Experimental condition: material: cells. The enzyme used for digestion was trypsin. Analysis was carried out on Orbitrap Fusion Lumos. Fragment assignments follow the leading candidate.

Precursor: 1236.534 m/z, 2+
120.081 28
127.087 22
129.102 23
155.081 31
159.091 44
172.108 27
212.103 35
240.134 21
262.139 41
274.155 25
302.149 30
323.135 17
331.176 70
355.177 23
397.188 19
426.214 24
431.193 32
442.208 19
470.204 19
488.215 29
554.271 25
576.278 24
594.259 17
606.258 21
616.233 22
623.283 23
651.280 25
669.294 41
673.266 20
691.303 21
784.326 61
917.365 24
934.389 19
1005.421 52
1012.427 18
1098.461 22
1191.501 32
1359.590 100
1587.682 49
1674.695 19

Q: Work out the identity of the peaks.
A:
120.081 imm. F
127.087 a2
155.081 b2
159.091 imm. W
212.103 b3
262.139 y2
302.149 int(PGF)
355.177 int(PAW)
397.188 int(PMPA)
426.214 int(PAWA)
431.193 int(PGFE)
470.204 b5-H2O
488.215 b5
554.271 int(PAWAQ)
576.278 y4
623.283 a6
651.280 b6
669.294 int(PAWAQD)
691.303 y5
917.365 y7-NH3
934.389 y7
1005.421 y8
1191.501 y9
1359.590 y11
1587.682 y13

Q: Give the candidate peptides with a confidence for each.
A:
1. GPGFEYFSPMPAWAQDDWQKD [very strong, 99%]

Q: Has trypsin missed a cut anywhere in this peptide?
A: 1 left uncut: after K20.

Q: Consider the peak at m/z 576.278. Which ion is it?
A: The ion y4 gives the peak at m/z 576.278; it corresponds to the last 4 residues (WQKD), charge 1+.